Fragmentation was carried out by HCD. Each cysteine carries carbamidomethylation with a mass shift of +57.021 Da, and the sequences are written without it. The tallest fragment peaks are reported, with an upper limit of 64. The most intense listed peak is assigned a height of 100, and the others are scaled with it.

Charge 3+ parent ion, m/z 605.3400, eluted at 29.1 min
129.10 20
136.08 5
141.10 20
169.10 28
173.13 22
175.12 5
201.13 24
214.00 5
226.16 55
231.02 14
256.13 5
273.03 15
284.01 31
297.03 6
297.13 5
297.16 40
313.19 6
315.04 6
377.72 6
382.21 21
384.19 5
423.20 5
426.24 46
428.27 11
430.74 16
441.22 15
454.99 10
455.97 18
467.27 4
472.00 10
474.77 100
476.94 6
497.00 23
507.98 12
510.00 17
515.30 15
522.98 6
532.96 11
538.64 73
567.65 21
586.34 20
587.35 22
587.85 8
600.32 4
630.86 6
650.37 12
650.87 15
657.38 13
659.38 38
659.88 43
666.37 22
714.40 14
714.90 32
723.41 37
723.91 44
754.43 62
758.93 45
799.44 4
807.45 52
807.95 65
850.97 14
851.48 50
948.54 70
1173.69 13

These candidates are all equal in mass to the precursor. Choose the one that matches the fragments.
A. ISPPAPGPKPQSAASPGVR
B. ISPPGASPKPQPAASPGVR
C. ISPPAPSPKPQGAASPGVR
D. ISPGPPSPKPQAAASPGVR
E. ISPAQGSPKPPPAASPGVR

ISPAQGSPKPPPAASPGVR, option E. Ion types: b and y; matched: 8 for A, 10 for B, 9 for C, 8 for D and 19 for E.

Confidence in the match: almost certain, 99%
Ion assignments:
141.10 → internal PA-CO
169.10 → internal PA
173.13 → a2
175.12 → y1
201.13 → b2
226.16 → internal PK
256.13 → internal SPA
297.16 → internal PAQ
313.19 → internal SPK
377.72 → y8++
384.19 → internal SPAQ
426.24 → y9++
428.27 → y4
441.22 → internal PAQGS
474.77 → y10++
515.30 → y5
538.64 → y17+++
586.34 → y6
587.35 → y12++
630.86 → y13++
650.37 → y14-H2O++
650.87 → y14-H2O++ M+1
657.38 → y7
659.38 → y14++
659.88 → y14++ M+1
714.40 → y15-H2O++
714.90 → y15-NH3++
723.41 → y15++
723.91 → y15++ M+1
754.43 → y8
758.93 → y16++
807.45 → y17++
807.95 → y17++ M+1
850.97 → y18++
851.48 → y9
948.54 → y10
1173.69 → y12